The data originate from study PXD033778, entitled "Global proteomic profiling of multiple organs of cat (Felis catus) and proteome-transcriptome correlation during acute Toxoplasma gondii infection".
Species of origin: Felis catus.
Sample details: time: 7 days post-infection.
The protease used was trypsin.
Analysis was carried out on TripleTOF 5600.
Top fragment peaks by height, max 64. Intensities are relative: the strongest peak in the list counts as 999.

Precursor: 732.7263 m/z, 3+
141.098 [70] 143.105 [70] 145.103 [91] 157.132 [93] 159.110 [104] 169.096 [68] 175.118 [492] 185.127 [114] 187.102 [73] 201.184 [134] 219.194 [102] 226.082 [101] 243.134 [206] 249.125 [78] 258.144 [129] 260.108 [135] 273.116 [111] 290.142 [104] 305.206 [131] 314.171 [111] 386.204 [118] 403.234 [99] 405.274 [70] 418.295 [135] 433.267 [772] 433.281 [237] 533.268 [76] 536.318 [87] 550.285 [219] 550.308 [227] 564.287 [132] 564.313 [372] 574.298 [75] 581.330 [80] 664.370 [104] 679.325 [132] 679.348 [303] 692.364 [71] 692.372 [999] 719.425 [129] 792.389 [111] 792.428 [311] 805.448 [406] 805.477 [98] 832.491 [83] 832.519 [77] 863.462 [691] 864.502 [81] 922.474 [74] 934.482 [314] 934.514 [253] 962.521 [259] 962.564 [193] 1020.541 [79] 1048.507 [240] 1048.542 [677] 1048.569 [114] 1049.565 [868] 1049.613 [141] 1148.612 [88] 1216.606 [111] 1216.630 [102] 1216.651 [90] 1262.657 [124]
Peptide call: [+304.2054]-QMQLENVSVALEFLDR
Certainty: almost certain, 99%
Not ruled out: none in contention
Elemental formula: C89[13C]7H158N25[15N]O30S
Calculated mass: 2195.1563 Da
Mass error: +0.3 ppm
Intensity explained: 69%
Bonds covered: 15 of 15
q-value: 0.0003
Precursor neutral mass: 2195.157 Da
Residues the ladder does not order: none
Annotated peaks: 692.372 = b3, 1049.565 = y9, 433.267 = b1, 863.462 = y7, 1048.542 = b6, 175.118 = y1, 805.448 = b4, 564.313 = b2, 934.482 = b5, 792.428 = y6, 679.348 = y5, 962.521 = y8, 550.308 = y4, 243.134 = internal-LE, 260.108 = internal-MQ, 258.144 = internal-SVA, 1262.657 = y11, 386.204 = y3-NH3, 185.127 = internal-AL, 273.116 = y2-NH3, 314.171 = internal-ALE, 290.142 = y2, 664.370 = a3, 1216.630 = b8-H2O, 403.234 = y3, 157.132 = internal-AL-CO, 1148.612 = y10, 536.318 = a2, 1020.541 = a6, 533.268 = y4-NH3, 405.274 = a1